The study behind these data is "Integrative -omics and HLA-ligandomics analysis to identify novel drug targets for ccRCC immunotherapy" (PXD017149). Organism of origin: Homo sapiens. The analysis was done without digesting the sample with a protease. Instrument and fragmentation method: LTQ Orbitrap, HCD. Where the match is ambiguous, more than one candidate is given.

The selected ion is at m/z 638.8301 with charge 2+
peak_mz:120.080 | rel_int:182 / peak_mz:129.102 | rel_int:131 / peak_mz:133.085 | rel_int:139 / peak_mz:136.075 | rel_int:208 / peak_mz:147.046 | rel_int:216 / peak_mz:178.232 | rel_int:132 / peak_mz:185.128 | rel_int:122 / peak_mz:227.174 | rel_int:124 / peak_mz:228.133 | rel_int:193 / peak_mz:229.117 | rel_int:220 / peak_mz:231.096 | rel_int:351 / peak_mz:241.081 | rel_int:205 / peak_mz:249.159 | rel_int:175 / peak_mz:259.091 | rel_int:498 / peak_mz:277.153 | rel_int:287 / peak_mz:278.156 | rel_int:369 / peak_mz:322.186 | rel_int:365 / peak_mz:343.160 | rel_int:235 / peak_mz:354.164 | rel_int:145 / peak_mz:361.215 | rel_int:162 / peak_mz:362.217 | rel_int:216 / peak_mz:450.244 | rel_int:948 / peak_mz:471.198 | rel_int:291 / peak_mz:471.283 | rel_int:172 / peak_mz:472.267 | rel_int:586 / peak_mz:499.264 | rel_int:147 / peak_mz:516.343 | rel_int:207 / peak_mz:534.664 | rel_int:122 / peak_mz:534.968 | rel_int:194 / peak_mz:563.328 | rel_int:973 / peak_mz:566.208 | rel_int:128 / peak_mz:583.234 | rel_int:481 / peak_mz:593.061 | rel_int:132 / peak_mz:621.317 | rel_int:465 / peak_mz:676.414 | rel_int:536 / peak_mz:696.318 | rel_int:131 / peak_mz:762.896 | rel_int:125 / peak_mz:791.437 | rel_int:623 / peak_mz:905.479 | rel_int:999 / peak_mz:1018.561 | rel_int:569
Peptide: EELNDLIQRF
Match confidence: 99%
Chemical formula: C56H89N15O19
Monoisotopic mass: 1275.6459 Da
Precursor error: -0.2 ppm
Intensity explained: 62%
Cleavages seen: 7 of 9
Organism: Homo sapiens
Observed mass: 1275.646 Da
Residues the ladder does not order: R9-F10
Ion assignments: {"322.186": "y2", "450.244": "y3", "563.328": "y4", "676.414": "y5", "791.437": "y6", "905.479": "y7", "1018.561": "y8", "259.091": "b2", "241.081": "b2-H2O", "354.164": "b3-H2O", "583.234": "b5-H2O", "696.318": "b6-H2O", "231.096": "a2", "227.174": "internal LI", "228.133": "internal LN", "229.117": "internal DL", "343.160": "internal LND", "120.080": "F immonium"}